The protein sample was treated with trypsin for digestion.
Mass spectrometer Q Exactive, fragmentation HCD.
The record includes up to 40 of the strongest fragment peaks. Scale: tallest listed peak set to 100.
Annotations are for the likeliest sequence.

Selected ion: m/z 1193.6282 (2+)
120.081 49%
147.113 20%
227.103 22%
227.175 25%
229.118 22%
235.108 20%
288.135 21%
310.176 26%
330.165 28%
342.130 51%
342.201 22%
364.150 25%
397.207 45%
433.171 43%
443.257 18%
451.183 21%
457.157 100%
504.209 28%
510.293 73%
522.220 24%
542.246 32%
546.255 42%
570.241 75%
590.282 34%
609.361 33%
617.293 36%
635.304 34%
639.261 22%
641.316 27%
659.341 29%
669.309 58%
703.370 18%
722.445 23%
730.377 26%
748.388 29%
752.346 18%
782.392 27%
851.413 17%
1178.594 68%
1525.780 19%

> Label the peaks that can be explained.
y1 +K at 147.113; y2 +Y at 310.176; y3 +S at 397.207; y4 +L at 510.293; y5 +V at 609.361; y6 +L at 722.445; y10 at 1178.594; y13 +FSL at 1525.780; b5 at 522.220; b6 +L at 635.304; b7 +L at 748.388; b3-H2O at 288.135; b5-H2O at 504.209; b6-H2O at 617.293; b7-H2O at 730.377; int. PE at 227.103; int. LL at 227.175; int. DL at 229.118; int. SF at 235.108; int. TDL at 330.165; int. PED at 342.130; int. DLL at 342.201; int. FTD at 364.150; int. SFTD at 451.183; int. PEDD at 457.157; int. PEDDL at 570.241; int. PEDDLV at 669.309; imm F at 120.081

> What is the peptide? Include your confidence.
ASFTDLLIFSLPEDDLVLSYK
ID confidence: near certain
Lower-ranked matches: n/a

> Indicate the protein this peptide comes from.
Histidine--tRNA ligase (hisS, P60920), residues 344 to 364.

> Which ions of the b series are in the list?
b5, b6 and b7.

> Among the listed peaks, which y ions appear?
y1, y2, y3, y4, y5, y6, y10 and y13.

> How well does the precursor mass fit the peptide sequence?
Expected m/z 1193.6250; deviation +2.6 ppm.